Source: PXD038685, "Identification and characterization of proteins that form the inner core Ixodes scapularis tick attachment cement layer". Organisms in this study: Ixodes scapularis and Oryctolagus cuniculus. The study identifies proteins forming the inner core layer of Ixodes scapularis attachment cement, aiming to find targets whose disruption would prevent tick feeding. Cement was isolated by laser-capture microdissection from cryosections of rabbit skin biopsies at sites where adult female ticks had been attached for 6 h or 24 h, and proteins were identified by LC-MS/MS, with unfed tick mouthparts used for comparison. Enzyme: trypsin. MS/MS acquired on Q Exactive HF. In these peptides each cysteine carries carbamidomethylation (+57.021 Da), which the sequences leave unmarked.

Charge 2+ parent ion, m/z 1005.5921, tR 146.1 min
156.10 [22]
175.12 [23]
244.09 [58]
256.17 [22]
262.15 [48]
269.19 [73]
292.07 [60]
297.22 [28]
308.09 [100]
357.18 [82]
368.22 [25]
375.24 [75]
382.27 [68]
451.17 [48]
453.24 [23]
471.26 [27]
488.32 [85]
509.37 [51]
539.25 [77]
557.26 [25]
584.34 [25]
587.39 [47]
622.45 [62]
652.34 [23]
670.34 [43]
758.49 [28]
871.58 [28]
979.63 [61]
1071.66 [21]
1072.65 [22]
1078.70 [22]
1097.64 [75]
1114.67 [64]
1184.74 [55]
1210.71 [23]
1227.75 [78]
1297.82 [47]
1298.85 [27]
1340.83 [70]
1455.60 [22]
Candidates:
1. EALQDILLNEIK[Carbamyl]VLLSR [0.90]
Modifications: carbamylation on K12
Theoretical neutral mass: 2009.1521 Da
Share of listed intensity explained: 51%
Backbone bonds with an ion: 11 of 16
Observed mass: 2009.170 Da
Order not fixed by the main ion series: E1-D5, N9-E10
Peak labels: 488.32 -> y4; 357.18 -> int(LQD); 1227.75 -> y10; 539.25 -> b5-H2O; 1097.64 -> y9-NH3; 375.24 -> y3; 1340.83 -> y11; 1114.67 -> y9; 244.09 -> int(QD); 262.15 -> y2; 587.39 -> y5; 670.34 -> b6; 758.49 -> y6; 871.58 -> y7; 557.26 -> b5; 1210.71 -> y10-NH3; 652.34 -> b6-H2O; 175.12 -> y1